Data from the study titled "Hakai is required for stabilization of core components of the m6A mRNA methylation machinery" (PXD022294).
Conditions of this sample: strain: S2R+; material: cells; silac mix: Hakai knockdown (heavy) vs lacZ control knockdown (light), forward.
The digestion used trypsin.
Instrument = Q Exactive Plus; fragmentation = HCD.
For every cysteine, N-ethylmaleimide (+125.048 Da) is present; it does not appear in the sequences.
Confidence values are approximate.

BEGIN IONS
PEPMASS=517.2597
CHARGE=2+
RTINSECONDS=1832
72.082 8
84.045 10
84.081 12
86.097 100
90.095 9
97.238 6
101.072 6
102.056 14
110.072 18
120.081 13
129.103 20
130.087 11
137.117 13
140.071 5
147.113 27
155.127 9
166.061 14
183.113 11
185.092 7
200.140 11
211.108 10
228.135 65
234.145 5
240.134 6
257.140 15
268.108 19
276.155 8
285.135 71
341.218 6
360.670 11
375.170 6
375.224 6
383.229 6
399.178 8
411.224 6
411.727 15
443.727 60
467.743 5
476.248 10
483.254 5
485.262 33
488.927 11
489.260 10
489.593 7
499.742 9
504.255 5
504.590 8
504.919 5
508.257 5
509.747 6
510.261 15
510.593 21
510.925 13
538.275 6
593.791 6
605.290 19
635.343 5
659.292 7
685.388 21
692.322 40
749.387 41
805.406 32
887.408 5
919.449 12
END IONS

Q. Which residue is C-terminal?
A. Lysine, i.e. K.

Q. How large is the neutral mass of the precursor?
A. Taking the proton mass 1.00728 off the m/z and then multiplying by 2 gives 1032.505 Da.

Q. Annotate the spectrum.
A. y1 147.113 | y2 276.155 | y3 375.224 | y5 635.343 | y6 749.387 | y7(2+) 443.727 | b2 285.135 | b3 399.178 | b5 659.292 | b7 887.408 | y1-H2O 129.103 | y1-NH3 130.087 | y6-CH4SO 685.388 | y7-CH4SO(2+) 411.727 | a2 257.140 | precursor-CH4SO(2+) 485.262 | precursor-H2O(2+) 508.257 | internal NL-CO 200.140 | internal NL 228.135 | internal NLM(ox) 375.170 | V immonium 72.082 | E-H2O immonium 84.045 | K-NH3 immonium 84.081 | L/I immonium 86.097 | E immonium 102.056 | H immonium 110.072 | F immonium 120.081

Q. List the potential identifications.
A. FHNLM(ox)VEK
Assignment confidence: very strong, 99%
Runners-up: -

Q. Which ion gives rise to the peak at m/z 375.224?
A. The m/z 375.224 peak is y3, meaning the last 3 residues (VEK), charge 1+.

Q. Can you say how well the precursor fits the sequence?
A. The m/z should be 517.2604 in theory, so the error is -1.4 ppm.